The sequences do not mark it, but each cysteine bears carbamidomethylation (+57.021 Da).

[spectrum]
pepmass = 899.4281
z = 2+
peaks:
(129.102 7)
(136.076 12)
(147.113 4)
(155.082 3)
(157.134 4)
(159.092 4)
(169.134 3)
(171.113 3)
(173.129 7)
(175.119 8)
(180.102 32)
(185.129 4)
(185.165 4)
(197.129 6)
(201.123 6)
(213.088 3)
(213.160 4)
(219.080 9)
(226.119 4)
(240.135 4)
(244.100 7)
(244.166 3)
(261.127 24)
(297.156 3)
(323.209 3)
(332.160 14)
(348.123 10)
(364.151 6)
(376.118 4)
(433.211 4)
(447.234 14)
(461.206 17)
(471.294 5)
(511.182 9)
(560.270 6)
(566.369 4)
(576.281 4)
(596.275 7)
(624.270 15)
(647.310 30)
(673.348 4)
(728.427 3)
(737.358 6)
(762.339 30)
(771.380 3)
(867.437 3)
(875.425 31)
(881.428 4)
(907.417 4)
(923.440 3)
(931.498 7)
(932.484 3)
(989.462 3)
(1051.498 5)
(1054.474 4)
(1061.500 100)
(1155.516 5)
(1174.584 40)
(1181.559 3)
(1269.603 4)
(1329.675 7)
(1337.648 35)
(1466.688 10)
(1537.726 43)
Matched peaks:
imm Y: 136.08
imm W: 159.09
y1: 175.12
b2-CH4SO: 197.13
internal M(ox)A: 219.08
b2: 261.13
b3: 332.16
internal M(ox)AE: 348.12
internal AEY: 364.15
a4: 433.21
y4: 447.23
b4: 461.21
internal M(ox)AEY: 511.18
b5-CH4SO: 560.27
a5: 596.28
b5: 624.27
y6: 647.31
b6: 737.36
y7: 762.34
y8: 875.43
b7: 923.44
y9: 1061.50
y10: 1174.58
y11: 1337.65
y12: 1466.69
y13: 1537.73
Call: IM(ox)AEYIWIDAEGNTR (confidence 99%)
Mods: oxidation on M2 | Molecular formula: C79H120N20O26S | Theoretical neutral mass: 1796.8403 Da | Explained intensity: 72% | Bonds covered: 10 of 14 | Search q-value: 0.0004 | Protein: Glutamine synthetase (SMACR_09041, A0A8S8ZJC2)

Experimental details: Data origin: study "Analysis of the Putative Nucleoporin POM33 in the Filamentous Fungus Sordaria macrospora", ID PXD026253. Species of origin: Sordaria macrospora. The sample: material: mycelium; medium: biomalt maize medium (BMM), liquid; time: 3 days growth; extract: anti-TagRFP-T pulldown, in-gel tryptic digest. The proteins underwent trypsin digestion. Spectra were acquired on Q Exactive HF. Peaks come from MaxQuant's processed lists, in which most multiply charged fragments are given as 1+.